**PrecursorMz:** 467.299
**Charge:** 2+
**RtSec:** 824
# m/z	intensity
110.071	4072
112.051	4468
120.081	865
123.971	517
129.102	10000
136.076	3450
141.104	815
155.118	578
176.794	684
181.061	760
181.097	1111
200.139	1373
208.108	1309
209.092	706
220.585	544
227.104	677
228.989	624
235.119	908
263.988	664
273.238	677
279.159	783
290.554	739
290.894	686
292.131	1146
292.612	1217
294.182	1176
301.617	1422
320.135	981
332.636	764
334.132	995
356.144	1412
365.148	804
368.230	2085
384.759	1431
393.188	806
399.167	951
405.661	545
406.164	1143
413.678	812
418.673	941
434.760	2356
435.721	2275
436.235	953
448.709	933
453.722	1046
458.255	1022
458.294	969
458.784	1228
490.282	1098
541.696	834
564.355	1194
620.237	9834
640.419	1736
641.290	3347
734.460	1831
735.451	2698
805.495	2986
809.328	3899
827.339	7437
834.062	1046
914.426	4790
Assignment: KAAVAAKKF (0.90)
Chemical formula: C44H76N12O10
Theoretical neutral mass: 932.5807 Da
Explained intensity: 14%
Bond coverage: 5 of 8
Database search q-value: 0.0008
Source protein: Probable ATP-dependent RNA helicase DDX52 (DDX52, Q9Y2R4)
Location: 270-278
Protein's organism: Homo sapiens
Neutral mass: 932.583 Da
Order not fixed by the main ion series: A3-V4, A5-K7
Identified fragments: 120.08 (imm. F); 200.14 (b(2)+); 294.18 (y(2)+); 384.76 (b(8)++); 458.29 (p-H2O++); 458.78 (p-NH3++); 564.36 (y(5)+); 640.42 (b(7)+); 734.46 (y(7)+); 805.50 (y(8)+)

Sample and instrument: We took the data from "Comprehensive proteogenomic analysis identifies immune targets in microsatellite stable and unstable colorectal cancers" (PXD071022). The sample was prepared from Homo sapiens. The peptides went into the measurement without being digested by a protease. Instrument = Orbitrap Ascend.